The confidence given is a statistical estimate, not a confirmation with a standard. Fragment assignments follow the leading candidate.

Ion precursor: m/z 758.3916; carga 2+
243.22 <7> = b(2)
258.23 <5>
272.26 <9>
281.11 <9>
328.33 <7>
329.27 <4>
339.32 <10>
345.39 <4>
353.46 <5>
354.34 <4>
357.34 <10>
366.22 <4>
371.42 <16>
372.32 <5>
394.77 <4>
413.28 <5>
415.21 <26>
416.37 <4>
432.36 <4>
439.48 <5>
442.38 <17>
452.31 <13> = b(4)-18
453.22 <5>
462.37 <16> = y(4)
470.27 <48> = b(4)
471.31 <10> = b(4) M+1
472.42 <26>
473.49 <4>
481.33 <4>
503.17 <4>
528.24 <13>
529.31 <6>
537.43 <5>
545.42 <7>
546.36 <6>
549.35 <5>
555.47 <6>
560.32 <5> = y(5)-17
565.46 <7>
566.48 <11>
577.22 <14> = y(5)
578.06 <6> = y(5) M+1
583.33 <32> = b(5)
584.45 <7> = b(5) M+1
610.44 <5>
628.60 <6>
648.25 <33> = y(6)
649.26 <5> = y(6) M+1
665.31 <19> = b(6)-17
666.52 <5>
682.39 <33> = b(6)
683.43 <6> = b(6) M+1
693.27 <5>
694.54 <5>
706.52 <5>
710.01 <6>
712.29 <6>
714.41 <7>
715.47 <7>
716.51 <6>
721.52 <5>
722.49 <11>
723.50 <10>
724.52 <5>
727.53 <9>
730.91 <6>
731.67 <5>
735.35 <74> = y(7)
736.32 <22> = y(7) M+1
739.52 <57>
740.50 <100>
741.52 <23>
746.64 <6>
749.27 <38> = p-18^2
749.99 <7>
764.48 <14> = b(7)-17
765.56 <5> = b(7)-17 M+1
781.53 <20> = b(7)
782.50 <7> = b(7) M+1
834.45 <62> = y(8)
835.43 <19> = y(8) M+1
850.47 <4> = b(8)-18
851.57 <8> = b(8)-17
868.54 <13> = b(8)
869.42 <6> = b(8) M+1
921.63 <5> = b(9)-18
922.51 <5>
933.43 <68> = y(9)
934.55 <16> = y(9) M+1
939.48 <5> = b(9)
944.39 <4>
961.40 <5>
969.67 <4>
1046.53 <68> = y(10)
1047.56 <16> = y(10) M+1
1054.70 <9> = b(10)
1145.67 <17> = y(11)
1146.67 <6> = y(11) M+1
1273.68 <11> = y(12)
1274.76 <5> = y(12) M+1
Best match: NQQVIVVSADGTER, secure, 99%
Molecular formula: C62H106N20O24
Monoisotopic mass: 1514.7689 Da
Mass error: -0.2 ppm
Matched intensity: 57%
Backbone bonds with an ion: 9 of 13
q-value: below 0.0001

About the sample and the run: The study covers Bathymodiolus thermophilus and Bathymodiolus azoricus. The sample: material: gill tissue. The proteins underwent trypsin digestion. Expect fragment mass errors of up to 0.5 m/z.